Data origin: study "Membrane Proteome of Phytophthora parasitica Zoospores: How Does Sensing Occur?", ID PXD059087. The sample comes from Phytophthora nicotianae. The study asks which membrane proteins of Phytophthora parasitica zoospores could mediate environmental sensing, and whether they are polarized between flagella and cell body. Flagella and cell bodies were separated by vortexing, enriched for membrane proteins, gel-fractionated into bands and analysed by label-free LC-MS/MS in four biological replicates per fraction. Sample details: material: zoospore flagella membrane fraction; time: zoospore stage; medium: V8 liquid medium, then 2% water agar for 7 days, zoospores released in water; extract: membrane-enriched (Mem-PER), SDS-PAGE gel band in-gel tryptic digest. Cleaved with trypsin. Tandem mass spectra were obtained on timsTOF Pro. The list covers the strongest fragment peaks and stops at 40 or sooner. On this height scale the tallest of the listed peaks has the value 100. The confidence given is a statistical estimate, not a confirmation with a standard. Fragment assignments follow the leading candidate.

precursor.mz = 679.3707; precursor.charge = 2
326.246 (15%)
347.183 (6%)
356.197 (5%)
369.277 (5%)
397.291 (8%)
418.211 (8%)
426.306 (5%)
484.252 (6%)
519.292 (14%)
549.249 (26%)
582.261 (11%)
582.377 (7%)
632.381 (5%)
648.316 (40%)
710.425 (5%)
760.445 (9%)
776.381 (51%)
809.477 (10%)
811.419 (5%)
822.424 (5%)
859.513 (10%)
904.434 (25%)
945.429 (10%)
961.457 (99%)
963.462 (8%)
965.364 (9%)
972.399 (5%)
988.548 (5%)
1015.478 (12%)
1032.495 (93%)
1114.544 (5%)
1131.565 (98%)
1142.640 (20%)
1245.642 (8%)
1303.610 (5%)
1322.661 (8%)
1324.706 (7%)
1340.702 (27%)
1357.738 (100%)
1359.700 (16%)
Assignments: [(418.211, "y4"), (549.249, "y5"), (648.316, "y6"), (776.381, "y7"), (904.434, "y8"), (961.457, "y9"), (1032.495, "y10"), (1131.565, "y11"), (326.246, "b3"), (710.425, "b7"), (1015.478, "y10-NH3"), (1114.544, "y11-NH3"), (1357.738, "parent"), (356.197, "int. QQV")]
Call: LLVAGQQVMAGDR
Posterior probability: 0.99
PTMs: none; Chemical formula: C57H100N18O18S; Monoisotopic mass: 1356.7184 Da; Precursor error: +6.2 ppm; Share of listed intensity explained: 71%; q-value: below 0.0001; Residues whose order the peaks leave open: A10-R13